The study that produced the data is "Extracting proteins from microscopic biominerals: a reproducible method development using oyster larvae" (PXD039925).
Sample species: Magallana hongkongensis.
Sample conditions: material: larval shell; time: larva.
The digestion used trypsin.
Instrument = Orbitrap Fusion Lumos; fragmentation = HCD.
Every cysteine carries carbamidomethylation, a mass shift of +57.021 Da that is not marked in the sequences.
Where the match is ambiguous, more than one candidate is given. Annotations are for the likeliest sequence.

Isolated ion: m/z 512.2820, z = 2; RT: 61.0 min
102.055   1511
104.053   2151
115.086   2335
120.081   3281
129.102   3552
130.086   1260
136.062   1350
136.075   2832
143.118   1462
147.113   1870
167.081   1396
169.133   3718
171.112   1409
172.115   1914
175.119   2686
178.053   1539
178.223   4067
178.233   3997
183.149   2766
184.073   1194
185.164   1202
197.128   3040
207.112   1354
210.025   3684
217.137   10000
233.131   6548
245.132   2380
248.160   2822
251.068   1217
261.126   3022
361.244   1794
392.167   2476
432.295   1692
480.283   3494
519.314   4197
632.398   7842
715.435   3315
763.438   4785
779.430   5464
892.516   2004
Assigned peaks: 147.113 is y1 +K, 248.160 is y2 +T, 361.244 is y3 +L, 519.314 is y5 +SA, 632.398 is y6 +L, 779.430 is y7 +M(ox), 892.516 is y8 +L, 245.132 is b2 +ML, 392.167 is b3 +M(ox), 129.102 is y1-H2O, 130.086 is y1-NH3, 715.435 is y7-CH4SO, 217.137 is a2, 480.283 is parent-CH4SO++, 104.053 is M immonium
Sequences that fit:
#1 MLM(ox)LSALTK | very likely, 90%
#2 M(ox)LMLSALTK | long shot, 10%
Too few site-determining ions to place the modification firmly.
Mods: oxidation on M3 | Molecular formula: C44H82N10O13S2 | Monoisotopic mass: 1022.5504 Da | Explained intensity: 46% | Neutral mass: 1022.549 Da | Order taken from the database: S5-A6